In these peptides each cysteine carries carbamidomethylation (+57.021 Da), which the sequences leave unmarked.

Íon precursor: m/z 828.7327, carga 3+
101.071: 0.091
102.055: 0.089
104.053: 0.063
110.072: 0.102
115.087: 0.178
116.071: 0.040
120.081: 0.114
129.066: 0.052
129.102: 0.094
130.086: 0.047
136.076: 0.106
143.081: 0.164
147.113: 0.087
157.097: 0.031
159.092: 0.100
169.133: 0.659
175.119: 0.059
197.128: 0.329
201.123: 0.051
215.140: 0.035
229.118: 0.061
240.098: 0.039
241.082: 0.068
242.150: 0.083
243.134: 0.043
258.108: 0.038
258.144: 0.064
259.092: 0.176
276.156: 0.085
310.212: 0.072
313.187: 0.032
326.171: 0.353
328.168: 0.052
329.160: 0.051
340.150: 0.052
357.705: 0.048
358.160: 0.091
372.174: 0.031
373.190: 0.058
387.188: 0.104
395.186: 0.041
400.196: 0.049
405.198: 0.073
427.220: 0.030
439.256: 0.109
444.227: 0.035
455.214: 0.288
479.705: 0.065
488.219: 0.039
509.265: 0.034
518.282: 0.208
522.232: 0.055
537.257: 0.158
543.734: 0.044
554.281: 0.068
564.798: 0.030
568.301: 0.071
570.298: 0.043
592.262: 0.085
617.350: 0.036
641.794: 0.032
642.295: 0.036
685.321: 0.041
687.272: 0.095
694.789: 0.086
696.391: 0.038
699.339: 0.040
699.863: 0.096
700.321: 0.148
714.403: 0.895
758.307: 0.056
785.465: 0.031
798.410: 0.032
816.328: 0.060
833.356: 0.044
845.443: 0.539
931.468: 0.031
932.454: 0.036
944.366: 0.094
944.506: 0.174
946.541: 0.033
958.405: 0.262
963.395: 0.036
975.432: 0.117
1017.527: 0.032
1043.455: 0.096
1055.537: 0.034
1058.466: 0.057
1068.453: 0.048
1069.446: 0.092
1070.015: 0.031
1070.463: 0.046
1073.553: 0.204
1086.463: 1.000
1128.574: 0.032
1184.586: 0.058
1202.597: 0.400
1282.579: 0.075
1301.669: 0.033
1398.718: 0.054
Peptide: (carb)-VWAHYEEQPVEEVMPVLEEK (confidence 99%)
Modified residues: carbamylation on the N-terminus
Theoretical neutral mass: 2483.1679 Da
Error: +3.4 ppm
Share of listed intensity explained: 85%
From protein: Staphylococcal nuclease domain-containing protein 1 (SND1, Q7KZF4)
Location: 657-676
Neutral mass: 2483.176 Da
Order not shown by the fragments: none
Fragment matches: 147.11: y1, 276.16: y2, 405.20: y3, 518.28: y4, 617.35: y5, 714.40: y6, 357.71: y6++, 845.44: y7, 944.51: y8, 1073.55: y9, 1202.60: y10, 1301.67: y11, 1398.72: y12, 699.86: y12++, 143.08: b1, 329.16: b2, 400.20: b3, 537.26: b4, 700.32: b5, 958.41: b7, 479.71: b7++, 1086.46: b8, 543.73: b8++, 592.26: b9++, 1282.58: b10, 641.79: b10++, 129.10: y1-H2O, 130.09: y1-NH3, 258.14: y2-H2O, 387.19: y3-H2O, 696.39: y6-H2O, 1055.54: y9-H2O, 1184.59: y10-H2O, 1068.45: b8-H2O, 1069.45: b8-NH3, 975.43: b16-NH3++, 115.09: a1, 509.27: a4, 1058.47: a8, 169.13: internal PV-CO, 197.13: internal PV, 201.12: internal VE-CO, 215.14: internal LE-CO, 229.12: internal VE, 240.10: internal EQ-H2O, 241.08: internal EE-H2O, 243.13: internal LE, 258.11: internal EQ, 259.09: internal EE, 310.21: internal PVL, 326.17: internal PVE, 328.17: internal VMP, 340.15: internal VEE-H2O, 358.16: internal VEE, 372.17: internal LEE, 439.26: internal PVLE, 455.21: internal PVEE, 554.28: internal PVEEV, 568.30: internal PVLEE, 685.32: internal PVEEVM, 101.07: Imm-Q, 102.06: Imm-E, 104.05: Imm-M, 110.07: Imm-H, 136.08: Imm-Y, 159.09: Imm-W, 642.30: b10++ isotope

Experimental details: The sample analysed here came from Homo sapiens. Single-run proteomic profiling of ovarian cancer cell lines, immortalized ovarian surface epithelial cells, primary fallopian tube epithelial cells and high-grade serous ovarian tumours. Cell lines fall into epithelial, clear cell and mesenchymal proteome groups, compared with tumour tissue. Experimental condition: material: cell line; strain: SNU119. Protease: trypsin. Method used for fragmentation: HCD.